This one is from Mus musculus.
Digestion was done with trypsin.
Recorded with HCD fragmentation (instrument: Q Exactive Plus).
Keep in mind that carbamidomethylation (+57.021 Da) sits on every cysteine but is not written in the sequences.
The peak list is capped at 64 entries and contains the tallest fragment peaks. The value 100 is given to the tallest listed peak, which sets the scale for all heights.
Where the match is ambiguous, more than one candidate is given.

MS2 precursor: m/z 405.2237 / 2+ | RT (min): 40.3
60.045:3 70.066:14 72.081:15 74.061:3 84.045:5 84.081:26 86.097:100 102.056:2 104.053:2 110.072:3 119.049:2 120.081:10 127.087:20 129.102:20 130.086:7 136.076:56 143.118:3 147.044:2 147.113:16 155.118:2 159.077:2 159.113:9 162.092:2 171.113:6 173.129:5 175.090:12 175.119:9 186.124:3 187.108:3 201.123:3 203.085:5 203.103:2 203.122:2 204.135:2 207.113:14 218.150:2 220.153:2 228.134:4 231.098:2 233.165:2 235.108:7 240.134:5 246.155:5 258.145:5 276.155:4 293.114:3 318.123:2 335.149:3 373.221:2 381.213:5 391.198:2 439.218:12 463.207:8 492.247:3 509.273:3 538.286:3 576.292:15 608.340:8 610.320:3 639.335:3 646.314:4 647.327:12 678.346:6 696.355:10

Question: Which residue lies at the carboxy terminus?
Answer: K (lysine).

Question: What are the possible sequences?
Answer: LGTVYEK
Confidence: 99%

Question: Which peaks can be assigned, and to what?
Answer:
mz,ion
86.097,immonium L/I
136.076,immonium Y
84.081,immonium K-NH3
129.102,y1-H2O
147.113,y1
72.081,immonium V
439.218,y3
696.355,y6
130.086,y1-NH3
678.346,y6-H2O
171.113,b2
258.145,y2-H2O
173.129,internal-TV-CO
84.045,immonium E-H2O
276.155,y2
143.118,a2
74.061,immonium T
639.335,y5
538.286,y4
201.123,internal-TV
293.114,internal-YE
102.056,immonium E
159.077,internal-GT

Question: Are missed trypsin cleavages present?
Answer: Missed sites: 0.

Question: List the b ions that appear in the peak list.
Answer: b2.